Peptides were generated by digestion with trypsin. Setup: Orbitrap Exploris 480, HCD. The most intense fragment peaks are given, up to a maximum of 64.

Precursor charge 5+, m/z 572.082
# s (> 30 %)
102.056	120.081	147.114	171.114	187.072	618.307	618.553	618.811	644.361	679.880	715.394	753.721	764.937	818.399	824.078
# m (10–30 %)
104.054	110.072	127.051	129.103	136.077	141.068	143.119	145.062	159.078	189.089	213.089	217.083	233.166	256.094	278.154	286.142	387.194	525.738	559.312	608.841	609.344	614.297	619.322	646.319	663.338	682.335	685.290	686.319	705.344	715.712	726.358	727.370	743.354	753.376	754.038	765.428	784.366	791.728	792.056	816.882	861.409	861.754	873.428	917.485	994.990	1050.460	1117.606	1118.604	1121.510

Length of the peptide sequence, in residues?
The peptide is 25 residues long.

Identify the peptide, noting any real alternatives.
IGSEPDNGVNKLFNHLAHEVDEYMK
Conf.: 99%

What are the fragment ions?
102.056 E immonium | 104.054 M immonium | 110.072 H immonium | 120.081 F immonium | 129.103 y1-H2O | 136.077 Y immonium | 143.119 a2 | 147.114 y1 | 171.114 b2 | 278.154 y2 | 387.194 b4 | 525.738 y8++ | 663.338 y16+++ | 685.290 y5 | 686.319 y11++ | 743.354 y12++ | 753.376 y19+++ | 784.366 y6 | 791.728 y20+++ | 792.056 y20+++ iso1 | 816.882 y13++ | 824.078 y21+++ | 873.428 y14++ | 1050.460 y8 | 1121.510 y9

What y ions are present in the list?
y1, y2, y5, y6, y8, y9, y11, y12, y13, y14, y16, y19, y20 and y21.

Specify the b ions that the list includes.
b2 and b4.